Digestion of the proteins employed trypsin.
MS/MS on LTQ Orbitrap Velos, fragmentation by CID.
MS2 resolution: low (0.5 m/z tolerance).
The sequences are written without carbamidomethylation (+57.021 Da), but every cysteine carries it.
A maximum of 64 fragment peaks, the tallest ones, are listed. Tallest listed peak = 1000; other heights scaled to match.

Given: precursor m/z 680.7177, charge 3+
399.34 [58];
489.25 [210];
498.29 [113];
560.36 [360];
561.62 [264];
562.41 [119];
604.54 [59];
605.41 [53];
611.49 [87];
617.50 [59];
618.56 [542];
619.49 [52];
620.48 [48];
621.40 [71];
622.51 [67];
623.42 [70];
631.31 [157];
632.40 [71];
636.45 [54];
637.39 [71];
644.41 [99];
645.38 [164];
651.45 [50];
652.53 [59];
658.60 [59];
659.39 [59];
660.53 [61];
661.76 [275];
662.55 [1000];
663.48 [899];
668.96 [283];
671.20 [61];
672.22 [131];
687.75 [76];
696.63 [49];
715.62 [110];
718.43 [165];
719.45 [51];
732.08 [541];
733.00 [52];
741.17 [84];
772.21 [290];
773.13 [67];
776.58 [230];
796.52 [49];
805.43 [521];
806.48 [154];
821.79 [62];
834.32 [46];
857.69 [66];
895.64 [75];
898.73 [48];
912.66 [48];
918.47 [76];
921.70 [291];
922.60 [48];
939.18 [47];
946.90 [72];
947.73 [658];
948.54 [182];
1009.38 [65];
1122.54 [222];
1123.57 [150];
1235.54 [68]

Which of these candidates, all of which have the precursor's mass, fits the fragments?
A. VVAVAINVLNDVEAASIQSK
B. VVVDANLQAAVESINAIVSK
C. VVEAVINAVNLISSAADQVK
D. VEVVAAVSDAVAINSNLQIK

Candidate C, VVEAVINAVNLISSAADQVK. Counting the matched b and y ions gives 4 for A, 2 for B, 20 for C and 2 for D.

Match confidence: 0.99
Peaks accounted for:
489.25 → y(4)
560.36 → y(5)
631.31 → y(6)
718.43 → y(7)
805.43 → y(8)
918.47 → y(9)
658.60 → y(13)++
715.62 → y(14)++
772.21 → y(15)++
921.70 → y(18)++
399.34 → b(4)
498.29 → b(5)
611.49 → b(6)
796.52 → b(8)
895.64 → b(9)
1122.54 → b(11)
618.56 → b(12)++
661.76 → b(13)++
741.17 → b(15)++
776.58 → b(16)++
947.73 → b(19)++
732.08 → b(15)-H2O++
632.40 → y(6) iso1
719.45 → y(7) iso1
806.48 → y(8) iso1
1123.57 → b(11) iso1